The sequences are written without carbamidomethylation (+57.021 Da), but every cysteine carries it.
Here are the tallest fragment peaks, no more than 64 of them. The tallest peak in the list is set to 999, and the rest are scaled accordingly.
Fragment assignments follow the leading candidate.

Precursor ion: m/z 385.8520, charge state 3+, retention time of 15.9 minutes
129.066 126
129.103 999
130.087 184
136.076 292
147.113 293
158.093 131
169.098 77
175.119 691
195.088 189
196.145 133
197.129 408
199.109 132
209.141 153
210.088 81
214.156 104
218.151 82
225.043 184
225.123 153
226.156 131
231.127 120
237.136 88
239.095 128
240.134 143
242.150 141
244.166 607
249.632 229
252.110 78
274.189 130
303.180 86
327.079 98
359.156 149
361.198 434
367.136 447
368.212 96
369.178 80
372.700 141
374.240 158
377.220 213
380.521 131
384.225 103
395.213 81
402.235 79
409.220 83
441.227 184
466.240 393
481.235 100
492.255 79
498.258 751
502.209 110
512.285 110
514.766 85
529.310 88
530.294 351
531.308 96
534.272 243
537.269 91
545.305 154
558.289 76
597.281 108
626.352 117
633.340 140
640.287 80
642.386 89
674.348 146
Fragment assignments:
175.119 → y1
361.198 → y2
498.258 → y3
249.632 → y3^2+
626.352 → y4
395.213 → y5^2+
481.235 → y7^2+
195.088 → b2
252.110 → b3
367.136 → b4
158.093 → y1-NH3
640.287 → b6-H2O
136.076 → immonium Y
Sequence: HGGDYKHWR
Est. probability: 99%
Also possible: nothing close
Elemental formula: C52H70N18O13 | Mass error: -2.4 ppm | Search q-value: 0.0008 | Protein's organism: Homo sapiens | Observed mass: 1154.534 Da | Termini: one end was not made by the enzyme | Residues whose order the peaks leave open: H1-G2

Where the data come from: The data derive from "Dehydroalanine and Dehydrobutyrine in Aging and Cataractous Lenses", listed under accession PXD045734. The sample originates from Homo sapiens. Sample details: material: lens fiber cells; extract: urea-insoluble fraction. The proteins underwent trypsin digestion. These are HCD spectra acquired on Q Exactive.